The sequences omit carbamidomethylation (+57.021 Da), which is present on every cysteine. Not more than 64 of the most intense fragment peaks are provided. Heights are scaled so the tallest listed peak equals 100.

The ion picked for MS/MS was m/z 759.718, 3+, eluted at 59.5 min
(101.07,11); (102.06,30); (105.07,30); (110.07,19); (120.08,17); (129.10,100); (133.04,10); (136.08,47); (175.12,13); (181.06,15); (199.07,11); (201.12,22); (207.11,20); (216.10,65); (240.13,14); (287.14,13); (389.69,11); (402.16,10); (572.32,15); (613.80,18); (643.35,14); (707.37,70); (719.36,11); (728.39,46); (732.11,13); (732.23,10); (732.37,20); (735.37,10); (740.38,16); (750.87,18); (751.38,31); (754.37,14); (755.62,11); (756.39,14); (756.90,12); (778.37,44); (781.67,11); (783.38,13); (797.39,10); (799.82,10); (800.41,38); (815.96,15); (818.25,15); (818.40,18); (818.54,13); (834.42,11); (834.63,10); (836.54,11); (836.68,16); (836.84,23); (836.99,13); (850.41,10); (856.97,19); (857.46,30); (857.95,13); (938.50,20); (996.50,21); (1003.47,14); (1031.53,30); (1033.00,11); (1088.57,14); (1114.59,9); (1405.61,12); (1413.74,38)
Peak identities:
y1+ 175.12
y8+ 1031.53
y9+ 1088.57
y12+ 1413.74
y12++ 707.37
y13++ 756.90
y15++ 856.97
y16++ 938.50
b2+ 216.10
b3+ 287.14
b4+ 402.16
b2-NH3+ 199.07
imm(Q) 101.07
imm(E) 102.06
imm(H) 110.07
imm(Y) 136.08
Proposed peptide: SQADYISVPVEGPYKPAHYR
How sure: 99%
Theoretical neutral mass: 2276.1226 Da; Explained intensity: 32%; Bonds covered: 9 of 19; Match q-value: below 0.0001; Residues whose order the peaks leave open: S1-Q2, I6-S7, P9-E11, P13-Y19

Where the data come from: Bead-beating lysis in 5% SDS, S-Trap digestion with trypsin, 1 µg peptides on 75 cm PepMap C18 nanoLC, 140 min gradient, Orbitrap Exploris 480 DDA top-15. Recorded for this sample: material: tempeh; extract: SDS lysate, S-Trap tryptic peptides. Digest: trypsin. Instrument used: Orbitrap Exploris 480. Fragmentation used: HCD.